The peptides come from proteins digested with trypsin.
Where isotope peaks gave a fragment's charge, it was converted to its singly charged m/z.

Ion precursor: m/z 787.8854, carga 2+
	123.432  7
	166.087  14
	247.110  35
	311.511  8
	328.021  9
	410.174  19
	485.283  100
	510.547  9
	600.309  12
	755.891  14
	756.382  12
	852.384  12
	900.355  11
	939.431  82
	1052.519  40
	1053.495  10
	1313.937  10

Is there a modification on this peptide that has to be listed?
Yes, it carries oxidation on M2.

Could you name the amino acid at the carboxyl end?
R, that is, arginine.

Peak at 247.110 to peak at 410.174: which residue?
Taking the difference yields 163.064, in agreement with tyrosine (Y), residue mass 163.063.

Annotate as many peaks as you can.
485.283 y4, 600.309 y5 +D, 852.384 y7 +HD, 939.431 y8 +S, 1052.519 y9 +L, 247.110 b2 +VM[+15.9949], 410.174 b3 +Y

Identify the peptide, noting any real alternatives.
VM[+15.9949]YLLSHDDPNVR
Estimated confidence: 0.99
Next best: n/a